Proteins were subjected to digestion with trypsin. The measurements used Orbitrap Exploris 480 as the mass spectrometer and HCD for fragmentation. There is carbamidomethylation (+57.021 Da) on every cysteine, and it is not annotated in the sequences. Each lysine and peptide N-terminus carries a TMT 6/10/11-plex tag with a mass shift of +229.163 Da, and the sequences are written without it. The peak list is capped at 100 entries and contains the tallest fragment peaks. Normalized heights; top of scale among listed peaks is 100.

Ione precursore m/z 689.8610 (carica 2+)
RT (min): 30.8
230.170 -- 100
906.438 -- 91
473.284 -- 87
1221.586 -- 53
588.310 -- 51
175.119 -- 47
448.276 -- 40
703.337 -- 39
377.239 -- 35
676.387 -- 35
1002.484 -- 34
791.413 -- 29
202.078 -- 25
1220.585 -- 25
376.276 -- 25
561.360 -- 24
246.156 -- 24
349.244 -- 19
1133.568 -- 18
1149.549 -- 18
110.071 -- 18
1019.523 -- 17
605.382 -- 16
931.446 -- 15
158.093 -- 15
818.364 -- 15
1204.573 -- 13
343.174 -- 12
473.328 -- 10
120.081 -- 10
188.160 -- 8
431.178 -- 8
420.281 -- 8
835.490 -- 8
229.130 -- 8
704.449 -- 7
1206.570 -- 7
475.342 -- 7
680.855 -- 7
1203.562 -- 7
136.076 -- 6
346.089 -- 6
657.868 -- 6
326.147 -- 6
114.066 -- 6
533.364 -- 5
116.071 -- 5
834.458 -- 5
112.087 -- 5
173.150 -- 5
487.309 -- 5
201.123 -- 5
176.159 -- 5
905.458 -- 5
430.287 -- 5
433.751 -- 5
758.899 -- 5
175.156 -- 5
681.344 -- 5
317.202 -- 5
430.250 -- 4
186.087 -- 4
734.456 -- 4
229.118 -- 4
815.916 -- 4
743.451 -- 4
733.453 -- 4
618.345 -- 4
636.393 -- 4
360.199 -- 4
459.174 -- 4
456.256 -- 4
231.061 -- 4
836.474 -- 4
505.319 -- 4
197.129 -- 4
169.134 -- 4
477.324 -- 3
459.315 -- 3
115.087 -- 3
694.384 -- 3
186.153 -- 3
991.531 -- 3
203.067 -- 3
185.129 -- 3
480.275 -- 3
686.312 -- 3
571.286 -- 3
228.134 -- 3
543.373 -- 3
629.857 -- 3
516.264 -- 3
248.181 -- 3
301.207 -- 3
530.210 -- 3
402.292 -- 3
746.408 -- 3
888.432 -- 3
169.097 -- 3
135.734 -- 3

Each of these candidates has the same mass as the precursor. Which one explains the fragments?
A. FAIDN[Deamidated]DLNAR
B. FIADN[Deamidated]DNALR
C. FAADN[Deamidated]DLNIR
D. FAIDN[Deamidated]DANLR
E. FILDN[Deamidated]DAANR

FAIDN[Deamidated]DLNAR, candidate A. The counts of b and y ions that match are 17 for A, 11 for B, 5 for C, 13 for D and 5 for E.

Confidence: 0.99
Ions assigned: 112.09 [immonium R-NH3], 120.08 [immonium F], 158.09 [y1-NH3], 175.12 [y1], 185.13 [internal AI], 186.09 [internal NA], 201.12 [internal ID-CO], 203.07 [internal DN[Deamidated]-CO], 228.13 [internal LN], 229.12 [internal ID], 229.13 [y2-NH3], 230.17 [whole tag], 231.06 [internal DN[Deamidated]], 246.16 [y2], 343.17 [y3-NH3], 346.09 [internal DN[Deamidated]D], 349.24 [a1], 360.20 [y3], 377.24 [b1], 420.28 [a2], 448.28 [b2], 456.26 [y4-NH3], 459.17 [internal IDN[Deamidated]D], 473.28 [y4], 533.36 [a3], 561.36 [b3], 571.29 [y5-NH3], 588.31 [y5], 676.39 [b4], 680.86 [precursor-H2O(2+)], 681.34 [precursor-NH3(2+)], 686.31 [y6-NH3], 703.34 [y6], 791.41 [b5], 818.36 [y7], 888.43 [b6-H2O], 906.44 [b6], 931.45 [y8], 991.53 [a7], 1002.48 [y9], 1019.52 [b7], 1133.57 [b8]